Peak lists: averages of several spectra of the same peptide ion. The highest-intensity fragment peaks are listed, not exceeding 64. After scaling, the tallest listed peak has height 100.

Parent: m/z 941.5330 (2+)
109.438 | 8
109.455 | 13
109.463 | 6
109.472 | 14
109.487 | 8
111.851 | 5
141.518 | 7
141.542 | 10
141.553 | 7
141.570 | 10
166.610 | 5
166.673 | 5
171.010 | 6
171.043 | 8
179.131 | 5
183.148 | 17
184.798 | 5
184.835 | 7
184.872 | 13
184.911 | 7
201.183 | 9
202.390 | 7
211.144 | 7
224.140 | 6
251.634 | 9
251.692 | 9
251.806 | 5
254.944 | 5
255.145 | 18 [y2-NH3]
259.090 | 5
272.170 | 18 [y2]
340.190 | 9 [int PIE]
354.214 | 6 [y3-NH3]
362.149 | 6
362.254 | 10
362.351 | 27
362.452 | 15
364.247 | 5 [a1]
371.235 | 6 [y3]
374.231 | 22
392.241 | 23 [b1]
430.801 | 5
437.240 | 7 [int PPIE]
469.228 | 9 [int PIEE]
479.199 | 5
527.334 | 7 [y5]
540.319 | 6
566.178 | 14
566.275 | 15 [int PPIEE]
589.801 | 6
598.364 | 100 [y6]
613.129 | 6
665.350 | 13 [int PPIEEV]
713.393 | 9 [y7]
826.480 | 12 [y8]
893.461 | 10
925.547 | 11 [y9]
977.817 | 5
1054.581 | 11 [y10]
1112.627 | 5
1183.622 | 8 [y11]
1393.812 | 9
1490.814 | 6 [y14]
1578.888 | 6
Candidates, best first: {"[iTRAQ8plex]-SPPIEEVIDAGVVPR": "firm"}
Formula: C77[13C]7H140N21[15N]O26
Calculated mass: 1881.0514 Da
Share of listed intensity explained: 43%
Cleavages seen: 10 of 14
From protein: Importin subunit alpha-2 (IMPA2, F4JL11)
Protein positions: 110-124
Residues the ladder does not order: P2-I4, G11-V12, P14-R15

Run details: Sampled organism(s): Arabidopsis thaliana. These are HCD spectra.